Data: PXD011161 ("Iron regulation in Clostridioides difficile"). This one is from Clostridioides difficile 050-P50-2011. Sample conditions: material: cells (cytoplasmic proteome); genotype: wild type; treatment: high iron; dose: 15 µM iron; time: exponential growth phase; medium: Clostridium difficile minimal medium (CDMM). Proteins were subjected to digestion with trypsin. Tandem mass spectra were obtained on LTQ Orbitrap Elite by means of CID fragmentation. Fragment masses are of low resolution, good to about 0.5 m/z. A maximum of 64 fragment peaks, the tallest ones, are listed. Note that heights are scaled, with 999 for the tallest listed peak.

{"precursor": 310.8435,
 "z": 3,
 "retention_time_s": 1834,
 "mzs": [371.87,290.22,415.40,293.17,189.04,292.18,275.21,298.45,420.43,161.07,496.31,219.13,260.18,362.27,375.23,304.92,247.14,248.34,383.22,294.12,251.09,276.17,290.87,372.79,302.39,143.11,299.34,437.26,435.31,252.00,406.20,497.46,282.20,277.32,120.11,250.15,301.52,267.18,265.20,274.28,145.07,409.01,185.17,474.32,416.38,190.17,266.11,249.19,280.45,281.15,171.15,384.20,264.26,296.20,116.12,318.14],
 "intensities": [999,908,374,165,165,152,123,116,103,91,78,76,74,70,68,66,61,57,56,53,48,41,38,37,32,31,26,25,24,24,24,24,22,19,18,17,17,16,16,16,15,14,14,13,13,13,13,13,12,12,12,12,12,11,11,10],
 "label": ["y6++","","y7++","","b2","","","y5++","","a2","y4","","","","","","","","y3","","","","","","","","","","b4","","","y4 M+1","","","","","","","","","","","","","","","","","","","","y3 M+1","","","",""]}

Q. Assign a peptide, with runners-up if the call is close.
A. TSFVIAHR
P(correct): 99%

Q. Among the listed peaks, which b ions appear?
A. b2 and b4.